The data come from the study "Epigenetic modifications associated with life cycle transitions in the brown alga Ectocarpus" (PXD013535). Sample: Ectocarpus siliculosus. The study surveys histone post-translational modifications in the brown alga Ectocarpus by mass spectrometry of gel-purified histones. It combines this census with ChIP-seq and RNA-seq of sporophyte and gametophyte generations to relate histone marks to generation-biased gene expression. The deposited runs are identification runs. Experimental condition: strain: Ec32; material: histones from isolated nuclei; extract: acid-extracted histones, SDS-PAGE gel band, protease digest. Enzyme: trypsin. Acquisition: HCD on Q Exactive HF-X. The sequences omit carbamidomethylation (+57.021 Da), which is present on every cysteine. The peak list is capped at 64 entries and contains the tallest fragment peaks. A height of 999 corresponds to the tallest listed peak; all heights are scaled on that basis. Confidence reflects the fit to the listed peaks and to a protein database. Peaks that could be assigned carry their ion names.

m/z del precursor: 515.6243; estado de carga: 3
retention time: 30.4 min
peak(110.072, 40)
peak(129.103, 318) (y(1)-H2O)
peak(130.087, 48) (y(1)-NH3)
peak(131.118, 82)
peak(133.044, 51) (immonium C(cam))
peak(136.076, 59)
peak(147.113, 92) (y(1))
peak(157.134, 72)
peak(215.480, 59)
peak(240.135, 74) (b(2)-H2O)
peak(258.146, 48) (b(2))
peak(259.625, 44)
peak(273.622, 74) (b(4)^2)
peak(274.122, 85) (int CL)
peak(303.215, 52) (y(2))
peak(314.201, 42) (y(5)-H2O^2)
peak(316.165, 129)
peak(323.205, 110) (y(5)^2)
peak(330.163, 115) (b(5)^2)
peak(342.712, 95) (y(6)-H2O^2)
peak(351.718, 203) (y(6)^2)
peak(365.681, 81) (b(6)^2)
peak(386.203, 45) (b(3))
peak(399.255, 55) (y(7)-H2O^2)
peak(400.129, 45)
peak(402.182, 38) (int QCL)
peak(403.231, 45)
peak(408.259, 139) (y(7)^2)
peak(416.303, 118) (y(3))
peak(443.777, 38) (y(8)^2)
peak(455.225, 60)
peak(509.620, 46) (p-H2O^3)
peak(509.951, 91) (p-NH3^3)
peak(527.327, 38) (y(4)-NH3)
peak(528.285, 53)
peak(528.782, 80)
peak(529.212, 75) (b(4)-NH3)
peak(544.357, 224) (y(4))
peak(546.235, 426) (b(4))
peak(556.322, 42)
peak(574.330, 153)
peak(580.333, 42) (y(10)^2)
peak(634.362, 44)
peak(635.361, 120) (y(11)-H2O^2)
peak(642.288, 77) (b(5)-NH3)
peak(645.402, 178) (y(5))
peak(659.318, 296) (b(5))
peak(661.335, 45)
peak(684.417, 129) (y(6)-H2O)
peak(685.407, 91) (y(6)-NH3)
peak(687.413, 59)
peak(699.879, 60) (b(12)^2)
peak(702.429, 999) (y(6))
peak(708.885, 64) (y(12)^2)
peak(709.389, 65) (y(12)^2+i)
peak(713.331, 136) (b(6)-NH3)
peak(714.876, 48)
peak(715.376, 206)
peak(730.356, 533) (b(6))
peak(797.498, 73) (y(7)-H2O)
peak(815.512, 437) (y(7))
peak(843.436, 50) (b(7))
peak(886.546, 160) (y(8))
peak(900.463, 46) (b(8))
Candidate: KEQCLALGTQLRK, very strong, 99%
Matched intensity: 82%
Backbone bonds with an ion: 12 of 12
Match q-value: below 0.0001
Protein's organism: Ectocarpus siliculosus
Precursor neutral mass: 1543.851 Da